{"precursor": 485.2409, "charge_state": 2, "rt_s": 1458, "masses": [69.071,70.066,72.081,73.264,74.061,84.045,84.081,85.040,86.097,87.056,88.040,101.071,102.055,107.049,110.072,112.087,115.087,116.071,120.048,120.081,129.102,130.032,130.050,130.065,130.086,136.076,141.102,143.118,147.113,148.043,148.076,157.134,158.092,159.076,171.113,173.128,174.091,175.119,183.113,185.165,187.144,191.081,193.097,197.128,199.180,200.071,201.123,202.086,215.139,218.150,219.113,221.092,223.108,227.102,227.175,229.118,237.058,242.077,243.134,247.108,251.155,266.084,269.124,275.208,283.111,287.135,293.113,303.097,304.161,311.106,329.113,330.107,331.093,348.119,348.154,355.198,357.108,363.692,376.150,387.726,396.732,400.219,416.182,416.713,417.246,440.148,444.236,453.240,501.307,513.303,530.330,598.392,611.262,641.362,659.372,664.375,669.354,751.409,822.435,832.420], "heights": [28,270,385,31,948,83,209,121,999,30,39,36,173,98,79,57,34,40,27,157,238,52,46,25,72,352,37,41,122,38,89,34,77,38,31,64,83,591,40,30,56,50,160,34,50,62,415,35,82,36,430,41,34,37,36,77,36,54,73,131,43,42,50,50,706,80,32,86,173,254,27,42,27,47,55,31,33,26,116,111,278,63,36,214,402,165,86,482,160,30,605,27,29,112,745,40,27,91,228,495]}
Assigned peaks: y(1) (175.119) | y(2) (304.161) | y(3) (417.246) | y(4) (530.330) | y(5) (659.372) | y(6) (822.435) | b(2) (311.106) | b(3) (440.148) | y(1)-17 (158.092) | y(2)-17 (287.135) | y(3)-17 (400.219) | y(4)-17 (513.303) | y(5)-18 (641.362) | b(2)-64 (247.108) | b(3)-64 (376.150) | a(1) (120.048) | a(2) (283.111) | parent-64^2+ (453.240) | immonium E-18 (84.045) | immonium L/I (86.097) | immonium E (102.055) | immonium R-17 (112.087) | immonium Y (136.076)
Best match: M(ox)YEILER 0.99
Calculated monoisotopic mass: 968.4637 Da; Intensity explained: 47%; Cleavages seen: 6 of 6; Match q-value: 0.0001; Protein: NADH dehydrogenase (Quinone) (Cthe_0341, A3DCA0); Location: 467-473; Taxon: Acetivibrio thermocellus

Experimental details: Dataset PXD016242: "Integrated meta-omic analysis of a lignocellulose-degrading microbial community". The sample: organism: SEM1b microbial consortium (Ruminiclostridium thermocellum, Coprothermobacter proteolyticus, Methanothermobacter thermautotrophicus and others); material: cells from culture; medium: spruce cellulose medium; time: 23 h. Digestion of the proteins employed trypsin. For these measurements the instrument was Q Exactive and fragmentation was done by HCD.